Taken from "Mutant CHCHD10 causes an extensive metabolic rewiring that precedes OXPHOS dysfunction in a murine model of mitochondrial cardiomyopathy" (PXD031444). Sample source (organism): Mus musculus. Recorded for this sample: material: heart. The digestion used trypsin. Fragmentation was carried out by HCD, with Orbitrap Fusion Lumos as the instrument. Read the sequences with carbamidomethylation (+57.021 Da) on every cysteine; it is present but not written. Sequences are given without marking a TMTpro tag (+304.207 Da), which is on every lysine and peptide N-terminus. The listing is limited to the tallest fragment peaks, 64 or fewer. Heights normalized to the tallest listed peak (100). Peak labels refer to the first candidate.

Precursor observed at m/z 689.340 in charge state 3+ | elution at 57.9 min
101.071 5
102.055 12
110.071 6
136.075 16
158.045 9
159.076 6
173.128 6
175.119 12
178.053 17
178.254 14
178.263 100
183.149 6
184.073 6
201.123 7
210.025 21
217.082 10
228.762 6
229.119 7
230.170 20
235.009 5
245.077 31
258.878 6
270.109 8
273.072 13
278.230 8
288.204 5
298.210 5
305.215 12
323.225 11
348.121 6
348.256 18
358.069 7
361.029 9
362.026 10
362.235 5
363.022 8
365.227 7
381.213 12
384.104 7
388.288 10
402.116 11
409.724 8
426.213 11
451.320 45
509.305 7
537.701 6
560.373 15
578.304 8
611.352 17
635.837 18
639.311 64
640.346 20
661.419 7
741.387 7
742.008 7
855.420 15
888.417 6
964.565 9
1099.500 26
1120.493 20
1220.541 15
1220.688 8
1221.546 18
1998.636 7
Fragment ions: E immonium at 102.055, tag ion at 305.215, b(1) at 362.235, y(1) at 451.320, b(2) at 509.305, y(2) at 611.352, b(3) at 640.346, b(4) at 741.387
Top hit: GFMTNGADIDECK
Match confidence: 0.90
Chemical formula: C75[13C]14H142N18[15N]4O29S2
Theoretical neutral mass: 2065.0106 Da
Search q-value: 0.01
Protein's organism: Mus musculus
Observed mass: 2064.998 Da
Order not shown by the fragments: N5-E11